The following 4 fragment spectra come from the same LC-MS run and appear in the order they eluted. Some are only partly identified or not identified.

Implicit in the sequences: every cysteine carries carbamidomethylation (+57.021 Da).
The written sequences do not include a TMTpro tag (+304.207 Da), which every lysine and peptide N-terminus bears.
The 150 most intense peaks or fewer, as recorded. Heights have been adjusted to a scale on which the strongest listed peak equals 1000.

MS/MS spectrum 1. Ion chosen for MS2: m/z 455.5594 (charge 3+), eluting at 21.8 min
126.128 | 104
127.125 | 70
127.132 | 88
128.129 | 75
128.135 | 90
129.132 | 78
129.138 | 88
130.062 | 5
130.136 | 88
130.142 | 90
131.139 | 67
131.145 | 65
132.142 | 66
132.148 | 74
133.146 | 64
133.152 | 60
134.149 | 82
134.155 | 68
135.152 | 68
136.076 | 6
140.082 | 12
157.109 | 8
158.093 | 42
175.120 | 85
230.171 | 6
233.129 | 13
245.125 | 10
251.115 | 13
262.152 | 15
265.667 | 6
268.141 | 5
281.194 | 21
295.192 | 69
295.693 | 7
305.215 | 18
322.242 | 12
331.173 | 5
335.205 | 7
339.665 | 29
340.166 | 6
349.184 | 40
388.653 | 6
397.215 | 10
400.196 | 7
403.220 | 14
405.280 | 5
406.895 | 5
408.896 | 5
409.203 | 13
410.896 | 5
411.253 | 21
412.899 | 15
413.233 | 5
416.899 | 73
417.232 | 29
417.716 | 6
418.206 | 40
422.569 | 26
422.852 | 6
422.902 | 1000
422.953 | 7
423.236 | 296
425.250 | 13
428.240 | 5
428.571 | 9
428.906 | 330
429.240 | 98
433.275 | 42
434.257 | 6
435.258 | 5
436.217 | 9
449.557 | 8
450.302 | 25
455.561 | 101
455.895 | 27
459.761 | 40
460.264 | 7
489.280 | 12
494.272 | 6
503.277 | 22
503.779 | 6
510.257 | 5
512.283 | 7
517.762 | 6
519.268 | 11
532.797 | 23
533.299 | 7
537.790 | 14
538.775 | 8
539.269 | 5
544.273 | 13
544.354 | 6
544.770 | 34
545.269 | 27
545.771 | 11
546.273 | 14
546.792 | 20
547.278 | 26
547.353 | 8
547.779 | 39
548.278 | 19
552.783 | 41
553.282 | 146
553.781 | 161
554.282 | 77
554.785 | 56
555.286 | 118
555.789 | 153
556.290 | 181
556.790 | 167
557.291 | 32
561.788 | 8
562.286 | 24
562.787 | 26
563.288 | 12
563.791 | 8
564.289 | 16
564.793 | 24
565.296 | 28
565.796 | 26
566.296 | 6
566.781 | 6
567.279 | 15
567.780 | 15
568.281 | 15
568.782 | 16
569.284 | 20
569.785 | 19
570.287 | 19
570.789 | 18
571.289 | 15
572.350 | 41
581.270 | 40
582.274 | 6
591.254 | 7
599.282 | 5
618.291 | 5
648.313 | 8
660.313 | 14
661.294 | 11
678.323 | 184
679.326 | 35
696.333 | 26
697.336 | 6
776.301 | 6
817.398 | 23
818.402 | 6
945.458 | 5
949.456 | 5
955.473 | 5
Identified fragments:
175.120  y1+
262.152  y2+
349.184  y3+
776.301  y6+
388.653  y6++
433.275  b1+
295.192  b2++
425.250  b4++
157.109  y1-H2O+
158.093  y1-NH3+
245.125  y2-NH3+
331.173  y3-H2O+
418.206  y4-H3PO4+
581.270  y5-H3PO4+
678.323  y6-H3PO4+
339.665  y6-H3PO4++
417.716  y7-H3PO4++
572.350  b2-NH3+
335.205  b3-NH3++
459.761  b5-H3PO4++
503.277  b6-H3PO4++
546.792  b7-H3PO4++
405.280  a1+
422.902  prec-H3PO4+++
449.557  prec-H2O+++
455.561  prec+++
136.076  imm Y
305.215  intact tag
126.128  tag reporter
127.125  tag reporter
127.132  tag reporter
128.129  tag reporter
128.135  tag reporter
129.132  tag reporter
129.138  tag reporter
130.136  tag reporter
130.142  tag reporter
131.139  tag reporter
131.145  tag reporter
132.142  tag reporter
132.148  tag reporter
133.146  tag reporter
133.152  tag reporter
134.149  tag reporter
134.155  tag reporter
135.152  tag reporter
295.693  b2++ isotope
340.166  y6-H3PO4++ isotope
423.236  prec-H3PO4+++ isotope
455.895  prec+++ isotope
460.264  b5-H3PO4++ isotope
503.779  b6-H3PO4++ isotope
582.274  y5-H3PO4+ isotope
679.326  y6-H3PO4+ isotope
Proposed peptide: QRPYS(ph)SSR
Confidence: 98%

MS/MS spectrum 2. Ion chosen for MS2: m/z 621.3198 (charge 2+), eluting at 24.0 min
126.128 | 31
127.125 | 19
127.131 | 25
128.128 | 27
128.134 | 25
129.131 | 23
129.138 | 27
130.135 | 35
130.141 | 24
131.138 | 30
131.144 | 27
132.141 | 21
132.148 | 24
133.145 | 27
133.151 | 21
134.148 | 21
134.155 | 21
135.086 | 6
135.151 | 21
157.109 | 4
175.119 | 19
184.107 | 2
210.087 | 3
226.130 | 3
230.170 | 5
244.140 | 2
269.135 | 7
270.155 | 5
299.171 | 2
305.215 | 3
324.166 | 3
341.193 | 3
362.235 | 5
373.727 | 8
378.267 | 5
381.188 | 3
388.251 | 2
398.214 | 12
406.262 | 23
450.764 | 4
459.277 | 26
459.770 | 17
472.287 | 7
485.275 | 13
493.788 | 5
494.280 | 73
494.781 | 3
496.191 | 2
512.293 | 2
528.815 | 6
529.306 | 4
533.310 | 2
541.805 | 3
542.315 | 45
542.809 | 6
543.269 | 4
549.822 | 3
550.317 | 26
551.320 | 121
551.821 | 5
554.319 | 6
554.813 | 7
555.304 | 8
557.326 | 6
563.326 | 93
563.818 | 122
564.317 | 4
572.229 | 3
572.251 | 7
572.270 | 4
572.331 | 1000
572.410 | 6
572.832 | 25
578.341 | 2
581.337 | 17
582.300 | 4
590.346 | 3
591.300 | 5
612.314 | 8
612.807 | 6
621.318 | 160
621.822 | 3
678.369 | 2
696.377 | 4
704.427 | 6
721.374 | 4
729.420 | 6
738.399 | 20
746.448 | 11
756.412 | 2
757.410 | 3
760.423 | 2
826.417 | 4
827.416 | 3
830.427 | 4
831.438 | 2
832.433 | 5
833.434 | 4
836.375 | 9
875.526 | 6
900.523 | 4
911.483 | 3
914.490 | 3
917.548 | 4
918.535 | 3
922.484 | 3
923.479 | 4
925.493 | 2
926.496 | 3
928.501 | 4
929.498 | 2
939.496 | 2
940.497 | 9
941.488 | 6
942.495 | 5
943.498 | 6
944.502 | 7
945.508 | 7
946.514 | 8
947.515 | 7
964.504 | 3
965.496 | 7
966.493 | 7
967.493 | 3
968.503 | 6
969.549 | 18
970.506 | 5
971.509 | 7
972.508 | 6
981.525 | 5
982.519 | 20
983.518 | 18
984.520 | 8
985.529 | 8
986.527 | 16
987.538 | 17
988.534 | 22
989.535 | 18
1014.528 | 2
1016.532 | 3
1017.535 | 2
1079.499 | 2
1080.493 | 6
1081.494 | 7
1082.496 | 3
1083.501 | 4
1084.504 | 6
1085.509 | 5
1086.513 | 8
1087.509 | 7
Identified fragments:
175.119  y1+
496.191  y4+
836.375  y7+
406.262  b1+
590.346  b3+
746.448  b4+
373.727  b4++
900.523  b6+
450.764  b6++
157.109  y1-H2O+
244.140  y2-H3PO4+
398.214  y4-H3PO4+
554.319  y5-H3PO4+
738.399  y7-H3PO4+
729.420  b4-NH3+
969.549  b7-H3PO4+
485.275  b7-H3PO4++
378.267  a1+
572.331  prec-H3PO4++
612.314  prec-H2O++
612.807  prec-NH3++
621.318  prec++
341.193  internal PSR
305.215  intact tag
126.128  tag reporter
127.125  tag reporter
127.131  tag reporter
128.128  tag reporter
128.134  tag reporter
129.131  tag reporter
129.138  tag reporter
130.135  tag reporter
130.141  tag reporter
131.138  tag reporter
131.144  tag reporter
132.141  tag reporter
132.148  tag reporter
133.145  tag reporter
133.151  tag reporter
134.148  tag reporter
134.155  tag reporter
135.151  tag reporter
572.832  prec-H3PO4++ isotope
621.822  prec++ isotope
Proposed peptide: TPSRPGS(ph)R
Confidence: 90%

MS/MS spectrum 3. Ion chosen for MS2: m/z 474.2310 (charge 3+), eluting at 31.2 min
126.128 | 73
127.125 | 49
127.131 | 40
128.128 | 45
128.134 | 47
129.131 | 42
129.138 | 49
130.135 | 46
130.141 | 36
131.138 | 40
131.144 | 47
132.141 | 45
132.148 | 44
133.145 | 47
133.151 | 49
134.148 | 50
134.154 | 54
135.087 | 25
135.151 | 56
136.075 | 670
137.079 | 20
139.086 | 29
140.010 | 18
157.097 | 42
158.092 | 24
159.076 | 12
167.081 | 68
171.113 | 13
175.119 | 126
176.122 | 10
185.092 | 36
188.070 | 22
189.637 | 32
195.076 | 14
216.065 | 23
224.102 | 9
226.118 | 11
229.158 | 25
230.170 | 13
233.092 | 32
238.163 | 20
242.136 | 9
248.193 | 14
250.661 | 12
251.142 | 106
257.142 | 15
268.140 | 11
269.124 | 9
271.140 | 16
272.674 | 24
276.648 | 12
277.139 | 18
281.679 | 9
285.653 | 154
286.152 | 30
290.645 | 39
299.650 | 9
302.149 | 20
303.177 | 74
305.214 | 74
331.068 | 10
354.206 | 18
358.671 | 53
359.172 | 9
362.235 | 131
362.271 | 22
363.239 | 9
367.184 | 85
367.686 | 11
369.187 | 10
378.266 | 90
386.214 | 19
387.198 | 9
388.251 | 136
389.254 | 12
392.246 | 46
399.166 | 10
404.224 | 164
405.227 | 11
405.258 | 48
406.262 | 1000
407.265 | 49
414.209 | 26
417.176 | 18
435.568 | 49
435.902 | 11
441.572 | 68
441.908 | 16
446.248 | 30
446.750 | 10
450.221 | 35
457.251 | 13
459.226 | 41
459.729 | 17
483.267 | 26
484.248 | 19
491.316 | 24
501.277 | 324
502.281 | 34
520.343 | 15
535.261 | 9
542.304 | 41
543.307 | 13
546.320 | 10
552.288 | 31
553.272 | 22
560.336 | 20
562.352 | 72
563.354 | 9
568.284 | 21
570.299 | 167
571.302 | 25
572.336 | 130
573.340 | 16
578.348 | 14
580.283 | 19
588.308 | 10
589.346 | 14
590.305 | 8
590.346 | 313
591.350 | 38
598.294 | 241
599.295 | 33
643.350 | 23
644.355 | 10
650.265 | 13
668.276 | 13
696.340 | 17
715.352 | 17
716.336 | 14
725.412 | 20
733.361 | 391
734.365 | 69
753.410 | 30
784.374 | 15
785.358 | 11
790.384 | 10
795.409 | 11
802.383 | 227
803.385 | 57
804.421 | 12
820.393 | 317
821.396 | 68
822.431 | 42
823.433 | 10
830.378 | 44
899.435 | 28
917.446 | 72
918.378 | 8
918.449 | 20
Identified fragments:
175.119  y1+
303.177  y2+
404.224  y3+
501.277  y4+
251.142  y4++
668.276  y5+
918.378  y7+
406.262  b1+
590.346  b3+
753.410  b4+
158.092  y1-NH3+
386.214  y3-H2O+
387.198  y3-NH3+
483.267  y4-H2O+
484.248  y4-NH3+
242.136  y4-H2O++
570.299  y5-H3PO4+
650.265  y5-H2O+
285.653  y5-H3PO4++
733.361  y6-H3PO4+
367.184  y6-H3PO4++
820.393  y7-H3PO4+
917.446  y8-H3PO4+
459.226  y8-H3PO4++
572.336  b3-H2O+
822.431  b5-H3PO4+
378.266  a1+
562.352  a3+
725.412  a4+
441.572  prec-H3PO4+++
157.097  internal PS-CO
167.081  internal PS-H2O
185.092  internal PS
331.068  internal YS(ph)
136.075  imm Y
305.214  intact tag
126.128  tag reporter
127.125  tag reporter
127.131  tag reporter
128.128  tag reporter
128.134  tag reporter
129.131  tag reporter
129.138  tag reporter
130.135  tag reporter
130.141  tag reporter
131.138  tag reporter
131.144  tag reporter
132.141  tag reporter
132.148  tag reporter
133.145  tag reporter
133.151  tag reporter
134.148  tag reporter
134.154  tag reporter
135.151  tag reporter
137.079  imm Y isotope
176.122  y1+ isotope
286.152  y5-H3PO4++ isotope
367.686  y6-H3PO4++ isotope
405.227  y3+ isotope
407.265  b1+ isotope
441.908  prec-H3PO4+++ isotope
459.729  y8-H3PO4++ isotope
502.281  y4+ isotope
563.354  a3+ isotope
571.302  y5-H3PO4+ isotope
573.340  b3-H2O+ isotope
591.350  b3+ isotope
734.365  y6-H3PO4+ isotope
821.396  y7-H3PO4+ isotope
823.433  b5-H3PO4+ isotope
918.449  y8-H3PO4+ isotope
Proposed peptide: TPSYS(ph)PTQR
Confidence: 99%

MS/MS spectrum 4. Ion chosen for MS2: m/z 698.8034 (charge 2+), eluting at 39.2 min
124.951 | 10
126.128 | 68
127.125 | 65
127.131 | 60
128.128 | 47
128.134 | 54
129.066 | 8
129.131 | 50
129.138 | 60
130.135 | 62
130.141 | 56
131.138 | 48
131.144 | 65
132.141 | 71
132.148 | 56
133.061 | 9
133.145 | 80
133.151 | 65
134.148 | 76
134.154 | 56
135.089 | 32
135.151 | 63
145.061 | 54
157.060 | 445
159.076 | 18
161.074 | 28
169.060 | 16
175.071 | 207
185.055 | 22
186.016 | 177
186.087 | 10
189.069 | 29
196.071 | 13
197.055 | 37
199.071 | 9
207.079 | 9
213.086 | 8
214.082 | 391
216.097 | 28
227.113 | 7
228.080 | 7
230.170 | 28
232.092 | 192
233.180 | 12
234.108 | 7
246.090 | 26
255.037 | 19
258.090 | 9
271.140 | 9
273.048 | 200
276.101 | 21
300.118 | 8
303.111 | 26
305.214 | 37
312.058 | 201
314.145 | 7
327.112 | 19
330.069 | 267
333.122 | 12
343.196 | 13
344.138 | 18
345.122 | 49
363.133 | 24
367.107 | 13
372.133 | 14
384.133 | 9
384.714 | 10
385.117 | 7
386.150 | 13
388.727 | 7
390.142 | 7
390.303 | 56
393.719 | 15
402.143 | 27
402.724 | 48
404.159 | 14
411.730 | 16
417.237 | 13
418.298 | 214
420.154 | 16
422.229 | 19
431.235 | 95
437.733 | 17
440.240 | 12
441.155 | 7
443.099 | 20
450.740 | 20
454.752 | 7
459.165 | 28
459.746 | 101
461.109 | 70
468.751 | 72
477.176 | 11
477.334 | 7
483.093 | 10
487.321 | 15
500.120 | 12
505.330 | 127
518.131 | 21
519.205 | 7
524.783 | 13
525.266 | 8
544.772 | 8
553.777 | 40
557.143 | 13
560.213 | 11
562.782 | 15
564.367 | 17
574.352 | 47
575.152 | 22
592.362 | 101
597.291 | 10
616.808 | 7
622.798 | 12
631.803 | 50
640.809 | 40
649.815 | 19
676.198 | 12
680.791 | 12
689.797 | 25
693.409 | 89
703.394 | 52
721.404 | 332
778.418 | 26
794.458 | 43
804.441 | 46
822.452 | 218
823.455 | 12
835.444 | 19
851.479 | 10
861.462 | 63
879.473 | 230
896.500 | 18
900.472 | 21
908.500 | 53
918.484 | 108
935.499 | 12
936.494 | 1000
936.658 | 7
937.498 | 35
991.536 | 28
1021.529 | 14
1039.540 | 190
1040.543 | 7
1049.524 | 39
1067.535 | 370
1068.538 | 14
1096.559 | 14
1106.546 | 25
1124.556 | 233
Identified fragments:
186.016  y1+
273.048  y2+
330.069  y3+
461.109  y4+
518.131  y5+
575.152  y6+
676.198  y7+
418.298  b1+
505.330  b2+
592.362  b3+
721.404  b4+
822.452  b5+
879.473  b6+
936.494  b7+
1067.535  b8+
1124.556  b9+
175.071  y2-H3PO4+
255.037  y2-H2O+
232.092  y3-H3PO4+
312.058  y3-H2O+
363.133  y4-H3PO4+
443.099  y4-H2O+
420.154  y5-H3PO4+
500.120  y5-H2O+
477.176  y6-H3PO4+
557.143  y6-H2O+
487.321  b2-H2O+
574.352  b3-H2O+
703.394  b4-H2O+
804.441  b5-H2O+
861.462  b6-H2O+
918.484  b7-H2O+
1049.524  b8-H2O+
1106.546  b9-H2O+
390.303  a1+
477.334  a2+
564.367  a3+
693.409  a4+
794.458  a5+
851.479  a6+
908.500  a7+
1039.540  a8+
1096.559  a9+
649.815  prec-H3PO4++
689.797  prec-H2O++
145.061  internal GS
159.076  internal TG
161.074  internal GM-CO
189.069  internal GM
216.097  internal TGG
246.090  internal GGM
258.090  internal MGS-H2O
276.101  internal MGS
303.111  internal GGMG
333.122  internal GMGS
305.214  intact tag
126.128  tag reporter
127.125  tag reporter
127.131  tag reporter
128.128  tag reporter
128.134  tag reporter
129.131  tag reporter
129.138  tag reporter
130.135  tag reporter
130.141  tag reporter
131.138  tag reporter
131.144  tag reporter
132.141  tag reporter
132.148  tag reporter
133.145  tag reporter
133.151  tag reporter
134.148  tag reporter
134.154  tag reporter
135.151  tag reporter
823.455  b5+ isotope
937.498  b7+ isotope
1040.543  a8+ isotope
1068.538  b8+ isotope
Proposed peptide: LSSETGGMGSS(ph)
Confidence: 75%
Other candidates: LSSETGGMGS(ph)S - 20%
The fragments leave the site open.

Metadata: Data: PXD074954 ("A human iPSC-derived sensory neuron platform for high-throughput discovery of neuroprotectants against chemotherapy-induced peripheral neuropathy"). The sample analysed here came from Homo sapiens. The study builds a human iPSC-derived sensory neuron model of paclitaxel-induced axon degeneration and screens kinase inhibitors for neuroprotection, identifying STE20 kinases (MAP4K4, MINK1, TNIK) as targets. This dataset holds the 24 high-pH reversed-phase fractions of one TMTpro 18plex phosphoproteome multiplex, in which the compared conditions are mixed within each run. Protein digestion was performed with trypsin. Data were collected with HCD fragmentation on Orbitrap Ascend.